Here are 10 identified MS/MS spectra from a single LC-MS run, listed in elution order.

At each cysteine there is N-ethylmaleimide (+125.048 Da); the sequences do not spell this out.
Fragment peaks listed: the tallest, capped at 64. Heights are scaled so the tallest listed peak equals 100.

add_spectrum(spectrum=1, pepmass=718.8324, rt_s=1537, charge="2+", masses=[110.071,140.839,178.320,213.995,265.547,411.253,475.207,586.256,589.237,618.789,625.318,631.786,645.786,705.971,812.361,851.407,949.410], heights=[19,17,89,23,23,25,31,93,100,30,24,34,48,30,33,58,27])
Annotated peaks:
y4: 625.318
y6 +PE: 851.407
y9++ +NRD: 618.789
b5: 586.256
b7 +PE: 812.361
b8 +H: 949.410
b8++: 475.207
b9++ +C: 589.237
b10++ +L: 645.786
immonium H: 110.071
Assignment: AENRDPEHCLK (prob. 0.99)
Cleavages seen: 6 of 10; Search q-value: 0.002; Stretches of unproven order: A1-E2, N3-D5, P6-E7

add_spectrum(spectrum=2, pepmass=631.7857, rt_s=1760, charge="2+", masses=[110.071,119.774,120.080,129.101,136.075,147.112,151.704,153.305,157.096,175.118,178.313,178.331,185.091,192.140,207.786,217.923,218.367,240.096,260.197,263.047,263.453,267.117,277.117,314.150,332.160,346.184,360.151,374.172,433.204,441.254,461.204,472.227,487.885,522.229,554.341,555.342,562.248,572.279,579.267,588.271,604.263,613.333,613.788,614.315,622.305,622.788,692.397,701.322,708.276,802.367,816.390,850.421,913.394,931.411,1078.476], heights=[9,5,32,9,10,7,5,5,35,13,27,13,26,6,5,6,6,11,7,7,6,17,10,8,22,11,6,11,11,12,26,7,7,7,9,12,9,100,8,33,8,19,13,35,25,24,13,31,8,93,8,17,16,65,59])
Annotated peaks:
y1 +R: 175.118
y3 +NG: 346.184
y5 +PE: 572.279
y6 +E: 701.322
y7 +T: 802.367
y8 +E: 931.411
y9 +F: 1078.476
y10++ +P: 588.271
b2 +SP: 185.091
b3 +F: 332.160
b4 +E: 461.204
b5 +T: 562.248
y8-H2O: 913.394
y10-H2O++: 579.267
b3-H2O: 314.150
a2: 157.096
prec-H2O++: 622.788
int(FE): 277.117
int(PFE): 374.172
int(PFETE): 604.263
immonium F: 120.080
Assignment: SPFETEPENGR (prob. 0.99)
Cleavages seen: 8 of 10; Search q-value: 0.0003; Stretches of unproven order: P7-E8, N9-G10

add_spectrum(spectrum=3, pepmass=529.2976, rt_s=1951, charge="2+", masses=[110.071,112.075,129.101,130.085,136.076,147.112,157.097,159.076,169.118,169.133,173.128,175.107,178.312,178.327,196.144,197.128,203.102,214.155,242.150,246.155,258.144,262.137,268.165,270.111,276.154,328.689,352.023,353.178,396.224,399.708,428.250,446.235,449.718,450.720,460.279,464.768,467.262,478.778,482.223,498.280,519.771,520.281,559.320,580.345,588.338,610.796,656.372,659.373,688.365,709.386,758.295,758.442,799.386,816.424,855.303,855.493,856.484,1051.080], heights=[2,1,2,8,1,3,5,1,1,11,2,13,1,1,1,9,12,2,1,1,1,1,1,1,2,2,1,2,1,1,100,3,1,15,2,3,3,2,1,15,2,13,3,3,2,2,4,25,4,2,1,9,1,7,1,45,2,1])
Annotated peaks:
y1 +K: 147.112
y2 +E: 276.154
y4 +AI: 460.279
y5 +Q: 588.338
y6 +A: 659.373
y7 +V: 758.442
y8 +P: 855.493
y8++: 428.250
y9++ +T: 478.778
b2 +TT: 203.102
y1-H2O: 129.101
y1-NH3: 130.085
y2-H2O: 258.144
a2: 175.107
int(PV-CO): 169.133
int(PV): 197.128
int(PVA): 268.165
int(PVAQ): 396.224
int(PVAQA): 467.262
int(PVAQAI): 580.345
Assignment: TTPVAQAIEK (prob. 0.99)
Cleavages seen: 8 of 9; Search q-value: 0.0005; Stretches of unproven order: A7-I8

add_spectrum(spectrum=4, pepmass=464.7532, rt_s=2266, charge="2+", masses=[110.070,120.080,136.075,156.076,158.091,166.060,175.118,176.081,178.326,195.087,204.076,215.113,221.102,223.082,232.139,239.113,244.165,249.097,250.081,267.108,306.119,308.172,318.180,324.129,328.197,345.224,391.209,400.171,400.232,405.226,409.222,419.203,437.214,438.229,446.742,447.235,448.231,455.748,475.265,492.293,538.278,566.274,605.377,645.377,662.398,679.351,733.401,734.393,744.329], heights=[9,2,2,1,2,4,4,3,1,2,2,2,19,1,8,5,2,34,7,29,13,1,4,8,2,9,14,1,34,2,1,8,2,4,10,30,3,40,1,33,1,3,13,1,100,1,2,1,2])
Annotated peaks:
y1 +R: 175.118
y2 +G: 232.139
y3 +L: 345.224
y4 +F: 492.293
y5 +I: 605.377
y6 +G: 662.398
y7++ +H: 400.232
b2 +EH: 267.108
b3 +G: 324.129
b4 +I: 437.214
y1-NH3: 158.091
y2-NH3: 215.113
y3-NH3: 328.197
y4-NH3: 475.265
y6-NH3: 645.377
b2-H2O: 249.097
b3-H2O: 306.119
b4-H2O: 419.203
b5-H2O: 566.274
b6-H2O: 679.351
a2: 239.113
a4: 409.222
prec-H2O++: 455.748
int(HG): 195.087
int(HGI): 308.172
int(GIF): 318.180
immonium H: 110.070
immonium F: 120.080
Assignment: EHGIFLGR (prob. 0.99)
Cleavages seen: 7 of 7; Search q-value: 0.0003; Source protein: Protein kinase-like domain-containing protein (FGENESH: predicted gene_13.101, A0A0K3CPN3); Stretches of unproven order: none

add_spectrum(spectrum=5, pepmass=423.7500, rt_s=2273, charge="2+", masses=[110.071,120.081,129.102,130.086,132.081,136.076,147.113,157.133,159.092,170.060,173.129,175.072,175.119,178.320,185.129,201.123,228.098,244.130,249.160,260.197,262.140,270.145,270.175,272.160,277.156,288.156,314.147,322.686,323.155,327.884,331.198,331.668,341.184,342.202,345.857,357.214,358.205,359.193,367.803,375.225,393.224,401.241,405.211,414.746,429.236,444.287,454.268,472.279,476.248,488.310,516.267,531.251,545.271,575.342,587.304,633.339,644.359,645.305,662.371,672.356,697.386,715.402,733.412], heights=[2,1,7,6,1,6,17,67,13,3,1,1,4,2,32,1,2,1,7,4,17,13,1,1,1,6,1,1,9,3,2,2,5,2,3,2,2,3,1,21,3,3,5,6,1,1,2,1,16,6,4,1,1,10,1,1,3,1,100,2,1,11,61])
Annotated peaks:
y1 +K: 147.113
y2 +D: 262.140
y3 +L: 375.225
y4 +I: 488.310
y5 +S: 575.342
y6 +S: 662.371
y7 +A: 733.412
b2 +LA: 185.129
b3 +S: 272.160
b4 +S: 359.193
b5 +I: 472.279
y1-H2O: 129.102
y1-NH3: 130.086
y2-H2O: 244.130
y3-H2O: 357.214
y6-H2O: 644.359
y6-H2O++: 322.686
y7-H2O: 715.402
y7-H2O++: 358.205
b4-H2O: 341.184
b5-H2O: 454.268
a2: 157.133
a4: 331.198
prec-H2O++: 414.746
int(SI-CO): 173.129
int(SS): 175.072
int(SI): 201.123
int(SSI-H2O): 270.145
int(SSI): 288.156
int(ILD): 342.202
int(SSIL): 401.241
int(SILD): 429.236
Assignment: LASSILDK (prob. 0.99)
Cleavages seen: 7 of 7; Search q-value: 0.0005; Stretches of unproven order: none

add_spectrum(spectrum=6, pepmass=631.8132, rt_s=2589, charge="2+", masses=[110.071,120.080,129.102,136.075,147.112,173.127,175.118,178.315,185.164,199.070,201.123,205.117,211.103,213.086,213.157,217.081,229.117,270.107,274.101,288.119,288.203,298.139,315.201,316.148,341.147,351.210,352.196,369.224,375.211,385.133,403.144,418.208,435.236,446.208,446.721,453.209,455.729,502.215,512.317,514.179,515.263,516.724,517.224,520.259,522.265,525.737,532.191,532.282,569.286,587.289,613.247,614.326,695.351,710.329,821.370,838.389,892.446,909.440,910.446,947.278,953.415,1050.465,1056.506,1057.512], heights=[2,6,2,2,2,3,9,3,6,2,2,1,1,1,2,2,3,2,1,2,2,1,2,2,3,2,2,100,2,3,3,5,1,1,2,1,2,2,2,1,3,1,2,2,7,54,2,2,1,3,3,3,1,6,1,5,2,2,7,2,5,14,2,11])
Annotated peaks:
y1 +R: 175.118
y4 +PSY: 522.265
y6 +GM: 710.329
y7 +Q: 838.389
y8 +D: 953.415
y9 +P: 1050.465
y9++: 525.737
b2 +VI: 213.157
y7-NH3: 821.370
y9-H2O++: 516.724
y9-NH3++: 517.224
a2: 185.164
int(PDQ): 341.147
immonium Y: 136.075
Assignment: VIPDQGMPSYR (prob. 0.95)
Cleavages seen: 6 of 10; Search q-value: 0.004; Source protein: BY PROTMAP: gi|472586413|gb|EMS23941.1| DnaJ family protein [Rhodosporidium toruloides NP11] gi|647397499|emb|CDR40547.1| RHTO0S05e04764g1_1 [Rhodosporidium toruloides] (FGENESH: predicted gene_6.345, A0A0K3CG62); Stretches of unproven order: V1-I2, G6-M7, P8-Y10

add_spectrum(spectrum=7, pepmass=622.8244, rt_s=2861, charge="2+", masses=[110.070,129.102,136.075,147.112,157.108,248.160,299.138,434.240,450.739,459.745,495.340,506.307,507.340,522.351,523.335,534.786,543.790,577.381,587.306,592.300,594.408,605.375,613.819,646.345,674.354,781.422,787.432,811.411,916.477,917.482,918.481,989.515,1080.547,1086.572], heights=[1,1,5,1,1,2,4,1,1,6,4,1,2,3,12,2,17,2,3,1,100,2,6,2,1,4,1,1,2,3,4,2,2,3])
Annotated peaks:
y1 +K: 147.112
y2 +T: 248.160
y3 +W: 434.240
y6 +SLF: 781.422
y7 +H: 918.481
y7++: 459.745
y8 +A: 989.515
y9 +P: 1086.572
y9++: 543.790
y10++ +S: 587.306
b8: 811.411
y1-H2O: 129.102
y7-H2O++: 450.739
y9-H2O++: 534.786
prec-H2O++: 613.819
immonium H: 110.070
Assignment: ASPAHSLFWTK (prob. 0.99)
Cleavages seen: 8 of 10; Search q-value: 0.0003; Stretches of unproven order: S6-F8

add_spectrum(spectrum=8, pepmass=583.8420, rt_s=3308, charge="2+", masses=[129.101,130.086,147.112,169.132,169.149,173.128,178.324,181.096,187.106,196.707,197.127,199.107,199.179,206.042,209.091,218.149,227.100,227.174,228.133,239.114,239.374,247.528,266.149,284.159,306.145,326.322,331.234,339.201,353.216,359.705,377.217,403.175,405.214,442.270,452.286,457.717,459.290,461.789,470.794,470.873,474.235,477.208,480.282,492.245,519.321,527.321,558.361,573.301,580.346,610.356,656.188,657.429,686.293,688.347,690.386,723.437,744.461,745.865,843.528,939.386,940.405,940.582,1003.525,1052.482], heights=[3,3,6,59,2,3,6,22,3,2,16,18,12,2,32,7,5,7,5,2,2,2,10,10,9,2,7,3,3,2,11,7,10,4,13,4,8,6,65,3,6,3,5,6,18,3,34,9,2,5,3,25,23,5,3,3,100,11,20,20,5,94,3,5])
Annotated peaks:
y1 +K: 147.112
y2 +A: 218.149
y3 +L: 331.234
y4 +Q: 459.290
y5 +V: 558.361
y6 +V: 657.429
y7 +S: 744.461
y8 +V: 843.528
y9 +P: 940.582
y9++: 470.794
y10++ +P: 519.321
b2 +EP: 227.100
y1-H2O: 129.101
y1-NH3: 130.086
y4-NH3: 442.270
y9-H2O++: 461.789
b2-H2O: 209.091
b3-H2O: 306.145
b4-H2O: 405.214
b5-H2O: 492.245
b7-H2O: 690.386
a2: 199.107
int(PV-CO): 169.132
int(VS): 187.106
int(PV): 197.127
int(VQ): 228.133
int(PVS-H2O): 266.149
int(PVS): 284.159
int(PPVSV): 480.282
int(PVSVVQ): 610.356
Assignment: EPPVSVVQLAK (prob. 0.99)
Cleavages seen: 10 of 10; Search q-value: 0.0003; Stretches of unproven order: none

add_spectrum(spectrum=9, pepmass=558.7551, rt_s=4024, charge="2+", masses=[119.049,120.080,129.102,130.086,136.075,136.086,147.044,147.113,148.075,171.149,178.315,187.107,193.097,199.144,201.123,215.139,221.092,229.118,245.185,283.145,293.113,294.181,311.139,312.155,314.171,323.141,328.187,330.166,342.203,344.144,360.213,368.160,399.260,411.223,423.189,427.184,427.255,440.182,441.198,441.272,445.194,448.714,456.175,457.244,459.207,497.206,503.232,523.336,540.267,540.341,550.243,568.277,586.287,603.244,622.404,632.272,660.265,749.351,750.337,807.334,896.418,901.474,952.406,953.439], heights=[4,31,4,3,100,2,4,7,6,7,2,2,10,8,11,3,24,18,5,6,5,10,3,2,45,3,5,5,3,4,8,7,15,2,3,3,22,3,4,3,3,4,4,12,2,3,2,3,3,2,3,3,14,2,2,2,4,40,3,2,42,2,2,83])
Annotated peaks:
y1 +K: 147.113
y2 +F: 294.181
y3 +Y: 457.244
y4 +E: 586.287
y5 +Y: 749.351
y6 +F: 896.418
y6++: 448.714
y7 +G: 953.439
b2 +YG: 221.092
b3 +F: 368.160
b5 +YE: 660.265
y1-H2O: 129.102
y1-NH3: 130.086
y4-H2O: 568.277
a2: 193.097
a5: 632.272
prec-NH3++: 550.243
int(FY-CO): 283.145
int(YE): 293.113
int(FY): 311.139
int(FYE): 440.182
int(YEY): 456.175
int(GFYE): 497.206
int(FYEY): 603.244
immonium F: 120.080
immonium Y: 136.075
Assignment: YGFYEYFK (prob. 0.99)
Cleavages seen: 7 of 7; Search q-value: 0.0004; Stretches of unproven order: none

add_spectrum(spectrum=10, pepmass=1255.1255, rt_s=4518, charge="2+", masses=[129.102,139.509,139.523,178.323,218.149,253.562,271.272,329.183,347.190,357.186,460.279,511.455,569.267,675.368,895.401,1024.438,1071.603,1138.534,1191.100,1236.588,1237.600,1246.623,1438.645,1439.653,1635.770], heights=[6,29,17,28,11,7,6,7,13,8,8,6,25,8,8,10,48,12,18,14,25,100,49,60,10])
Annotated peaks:
y2 +AK: 218.149
y3 +E: 347.190
y4 +I: 460.279
y6 +NT: 675.368
y10: 1071.603
b3 +EAR: 357.186
b5 +PD: 569.267
b7 +YY: 895.401
b8 +E: 1024.438
b10 +LV: 1236.588
b12 +SD: 1438.645
y1-H2O: 129.102
y3-H2O: 329.183
prec-NH3++: 1246.623
b12 isotope: 1439.653
Assignment: EARPDYYELVSDPVSLNTIEAK (prob. 0.90)
Cleavages seen: 10 of 21; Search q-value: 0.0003; Stretches of unproven order: E1-R3, P4-D5, L9-V10, S11-D12, P13-L16, N17-T18, A21-K22

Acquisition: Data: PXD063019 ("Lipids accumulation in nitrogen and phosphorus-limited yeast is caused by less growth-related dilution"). The study covers Yarrowia lipolytica and Rhodotorula toruloides. Sample details: strain: IFO0880; material: cells; method: label-free data-dependent acquisition, Orbitrap Fusion Lumos. The peptides come from proteins digested with trypsin. Note that fragmentation was by HCD.